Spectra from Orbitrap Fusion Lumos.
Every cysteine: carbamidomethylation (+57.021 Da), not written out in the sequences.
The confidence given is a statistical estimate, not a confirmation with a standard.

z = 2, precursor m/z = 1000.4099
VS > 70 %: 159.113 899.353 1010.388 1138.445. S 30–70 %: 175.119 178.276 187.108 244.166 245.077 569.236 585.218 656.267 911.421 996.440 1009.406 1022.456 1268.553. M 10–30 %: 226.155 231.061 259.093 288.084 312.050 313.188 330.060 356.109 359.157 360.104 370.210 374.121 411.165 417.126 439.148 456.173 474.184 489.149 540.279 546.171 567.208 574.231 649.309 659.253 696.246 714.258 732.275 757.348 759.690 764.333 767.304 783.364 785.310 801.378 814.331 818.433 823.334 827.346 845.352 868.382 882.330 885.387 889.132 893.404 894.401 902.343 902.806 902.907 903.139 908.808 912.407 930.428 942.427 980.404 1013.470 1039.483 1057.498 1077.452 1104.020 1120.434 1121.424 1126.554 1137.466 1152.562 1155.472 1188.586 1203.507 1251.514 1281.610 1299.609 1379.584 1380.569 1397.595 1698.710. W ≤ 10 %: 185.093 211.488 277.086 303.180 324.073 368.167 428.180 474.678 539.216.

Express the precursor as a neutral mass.
1998.805 Da, calculated as (m/z − 1.00728) × 2.

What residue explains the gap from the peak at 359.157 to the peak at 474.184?
The two peaks differ by 115.027; this matches aspartate (D), residue mass 115.027.

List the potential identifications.
SVGDDEELQQNESGTS[Phospho]PK 0.99

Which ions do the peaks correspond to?
159.113,a2
187.108,b2
226.155,y2-H2O
231.061,internal DD
244.166,y2
245.077,internal DE
259.093,internal EE
288.084,internal GDD
313.188,y3-H3PO4
356.109,internal DEE-H2O
359.157,b4
360.104,internal DDE
370.210,internal LQQ
374.121,internal DEE
411.165,y3
417.126,internal GDDE
456.173,b5-H2O
474.184,b5
489.149,internal DDEE
569.236,y5
585.218,b6-H2O
656.267,y6
714.258,b7-H2O
732.275,b7
767.304,y7-H2O
785.310,y7
801.378,y8-H3PO4
827.346,b8-H2O
845.352,b8
882.330,y8-NH3
899.353,y8
1009.406,y9-H2O
1010.388,y9-NH3
1057.498,y10-H3PO4
1137.466,y10-H2O
1138.445,y10-NH3
1155.472,y10
1268.553,y11
1379.584,y12-H2O
1380.569,y12-NH3
1397.595,y12

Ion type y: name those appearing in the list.
y2, y3, y5, y6, y7, y8, y10, y11 and y12.

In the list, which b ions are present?
b2, b4, b5, b7 and b8.

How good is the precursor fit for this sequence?
The m/z should be 1000.4100 in theory, so the error is -0.1 ppm.

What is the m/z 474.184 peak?
The identity of the m/z 474.184 peak is b5: the first 5 residues (SVGDD), charge 1+.